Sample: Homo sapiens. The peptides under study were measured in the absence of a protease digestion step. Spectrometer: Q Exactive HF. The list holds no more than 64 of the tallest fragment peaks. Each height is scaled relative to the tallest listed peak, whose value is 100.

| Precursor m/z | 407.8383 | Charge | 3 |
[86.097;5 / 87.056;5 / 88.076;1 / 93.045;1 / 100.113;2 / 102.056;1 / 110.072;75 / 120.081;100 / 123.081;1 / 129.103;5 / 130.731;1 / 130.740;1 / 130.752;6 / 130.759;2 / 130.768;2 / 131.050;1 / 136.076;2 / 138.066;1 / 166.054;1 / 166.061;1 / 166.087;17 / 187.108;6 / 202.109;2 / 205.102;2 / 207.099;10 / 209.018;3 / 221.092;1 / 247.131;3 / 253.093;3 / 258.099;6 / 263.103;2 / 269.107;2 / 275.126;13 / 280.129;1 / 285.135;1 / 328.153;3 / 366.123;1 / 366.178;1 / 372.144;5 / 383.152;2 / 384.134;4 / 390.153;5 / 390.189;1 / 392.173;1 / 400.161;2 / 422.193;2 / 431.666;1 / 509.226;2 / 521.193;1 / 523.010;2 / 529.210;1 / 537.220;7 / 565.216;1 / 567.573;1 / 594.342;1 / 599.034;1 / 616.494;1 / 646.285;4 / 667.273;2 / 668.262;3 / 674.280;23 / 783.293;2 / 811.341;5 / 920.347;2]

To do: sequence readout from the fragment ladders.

The neutral mass is 1220.493 Da for the 3+ precursor at m/z 407.8383.

From a start of one proton (1.007), the b ions read from the N-terminal end:
b2 275.126: +274.119 = a gap consistent with H + H
b3 390.153: +115.027 = D
b4 537.220: +147.067 = F
b5 674.280: +137.060 = H
b6 811.341: +137.061 = H
Last b -> MH+ - H2O (whole peptide): 392.15 = an unread stretch

Putting the steps together: [274.119]DFHH[392.15]. This is not a full sequence.

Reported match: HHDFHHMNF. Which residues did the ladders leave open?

The gap of 274.119 is HH, calculated 274.118.
The gap of 392.15 is MNF, calculated 392.152.
Peptide mass: 1220.493 Da (calculated).

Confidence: 99%
Identified fragments: 166.087 -> y1, 280.129 -> y2, 275.126 -> b2, 138.066 -> b2++, 390.153 -> b3, 537.220 -> b4, 674.280 -> b5, 811.341 -> b6, 263.103 -> y2-NH3, 668.262 -> y5-NH3, 372.144 -> b3-H2O, 247.131 -> a2, 509.226 -> a4, 646.285 -> a5, 253.093 -> internal-HD, 269.107 -> internal-HM, 285.135 -> internal-FH, 383.152 -> internal-HMN, 400.161 -> internal-HDF, 422.193 -> internal-FHH, 87.056 -> immonium N, 110.072 -> immonium H, 120.081 -> immonium F